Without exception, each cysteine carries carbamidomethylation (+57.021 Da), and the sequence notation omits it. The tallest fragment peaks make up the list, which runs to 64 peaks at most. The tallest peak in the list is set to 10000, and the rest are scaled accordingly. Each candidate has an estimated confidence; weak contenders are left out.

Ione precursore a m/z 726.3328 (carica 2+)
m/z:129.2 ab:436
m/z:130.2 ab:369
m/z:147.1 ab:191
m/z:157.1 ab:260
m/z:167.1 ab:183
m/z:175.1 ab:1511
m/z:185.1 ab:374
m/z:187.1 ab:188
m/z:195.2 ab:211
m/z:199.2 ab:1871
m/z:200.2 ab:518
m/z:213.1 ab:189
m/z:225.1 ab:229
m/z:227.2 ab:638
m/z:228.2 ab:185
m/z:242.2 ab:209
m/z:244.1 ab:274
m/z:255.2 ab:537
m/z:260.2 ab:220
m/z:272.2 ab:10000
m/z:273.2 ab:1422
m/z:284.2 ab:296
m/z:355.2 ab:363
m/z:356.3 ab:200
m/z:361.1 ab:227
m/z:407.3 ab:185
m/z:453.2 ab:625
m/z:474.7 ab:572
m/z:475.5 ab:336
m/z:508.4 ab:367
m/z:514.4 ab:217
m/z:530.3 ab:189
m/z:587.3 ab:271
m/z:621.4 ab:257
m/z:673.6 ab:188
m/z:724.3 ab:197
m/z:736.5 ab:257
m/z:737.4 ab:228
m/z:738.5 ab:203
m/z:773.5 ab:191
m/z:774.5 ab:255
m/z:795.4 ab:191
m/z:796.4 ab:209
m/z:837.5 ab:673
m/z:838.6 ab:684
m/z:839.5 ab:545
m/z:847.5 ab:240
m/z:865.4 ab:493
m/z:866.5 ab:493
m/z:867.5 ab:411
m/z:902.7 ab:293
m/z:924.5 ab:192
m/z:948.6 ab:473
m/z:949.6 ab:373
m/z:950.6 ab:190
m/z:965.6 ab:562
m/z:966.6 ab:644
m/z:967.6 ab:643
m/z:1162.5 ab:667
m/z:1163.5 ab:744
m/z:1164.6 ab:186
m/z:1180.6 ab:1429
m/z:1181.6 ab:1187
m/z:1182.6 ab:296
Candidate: EGAMD[-18.0106]ELHSLDPR
Confidence in the match: moderate
Close rivals: EGAMDE[-18.0106]LHSLDPR (very weak)
The doubt is over which residue is modified.
Marked peaks (top candidate):
m/z:129.2 ab:436 ann:unknown
m/z:130.2 ab:369 ann:unknown
m/z:147.1 ab:191 ann:unknown
m/z:157.1 ab:260 ann:y1-18
m/z:167.1 ab:183 ann:unknown
m/z:175.1 ab:1511 ann:y1
m/z:185.1 ab:374 ann:unknown
m/z:187.1 ab:188 ann:b2
m/z:195.2 ab:211 ann:unknown
m/z:199.2 ab:1871 ann:unknown
m/z:200.2 ab:518 ann:unknown
m/z:213.1 ab:189 ann:unknown
m/z:225.1 ab:229 ann:unknown
m/z:227.2 ab:638 ann:unknown
m/z:228.2 ab:185 ann:unknown
m/z:242.2 ab:209 ann:unknown
m/z:244.1 ab:274 ann:unknown
m/z:255.2 ab:537 ann:y2-17
m/z:260.2 ab:220 ann:unknown
m/z:272.2 ab:10000 ann:y2
m/z:273.2 ab:1422 ann:unknown
m/z:284.2 ab:296 ann:unknown
m/z:355.2 ab:363 ann:unknown
m/z:356.3 ab:200 ann:unknown
m/z:361.1 ab:227 ann:a4
m/z:407.3 ab:185 ann:unknown
m/z:453.2 ab:625 ann:unknown
m/z:474.7 ab:572 ann:unknown
m/z:475.5 ab:336 ann:unknown
m/z:508.4 ab:367 ann:unknown
m/z:514.4 ab:217 ann:unknown
m/z:530.3 ab:189 ann:unknown
m/z:587.3 ab:271 ann:y5
m/z:621.4 ab:257 ann:unknown
m/z:673.6 ab:188 ann:unknown
m/z:724.3 ab:197 ann:unknown
m/z:736.5 ab:257 ann:unknown
m/z:737.4 ab:228 ann:unknown
m/z:738.5 ab:203 ann:unknown
m/z:773.5 ab:191 ann:unknown
m/z:774.5 ab:255 ann:unknown
m/z:795.4 ab:191 ann:unknown
m/z:796.4 ab:209 ann:unknown
m/z:837.5 ab:673 ann:y7
m/z:838.6 ab:684 ann:unknown
m/z:839.5 ab:545 ann:unknown
m/z:847.5 ab:240 ann:b8-18
m/z:865.4 ab:493 ann:b8
m/z:866.5 ab:493 ann:unknown
m/z:867.5 ab:411 ann:unknown
m/z:902.7 ab:293 ann:unknown
m/z:924.5 ab:192 ann:unknown
m/z:948.6 ab:473 ann:y8-18
m/z:949.6 ab:373 ann:unknown
m/z:950.6 ab:190 ann:unknown
m/z:965.6 ab:562 ann:unknown
m/z:966.6 ab:644 ann:y8
m/z:967.6 ab:643 ann:unknown
m/z:1162.5 ab:667 ann:b11-18
m/z:1163.5 ab:744 ann:unknown
m/z:1164.6 ab:186 ann:unknown
m/z:1180.6 ab:1429 ann:b11
m/z:1181.6 ab:1187 ann:b11 iso1
m/z:1182.6 ab:296 ann:unknown

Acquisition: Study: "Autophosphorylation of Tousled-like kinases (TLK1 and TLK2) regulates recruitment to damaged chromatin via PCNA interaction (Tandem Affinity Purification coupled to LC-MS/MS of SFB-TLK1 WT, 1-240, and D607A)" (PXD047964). The biological material was derived from Homo sapiens. Conditions of this sample: strain: HEK293T; material: cells; treatment: tandem affinity purification with SFB-TLK1 bait; extract: streptavidin and S-protein affinity purified complexes. Protease used: trypsin. Source instrument: Orbitrap Fusion Lumos. Fragments were measured at unit resolution, so match them within 0.5 m/z.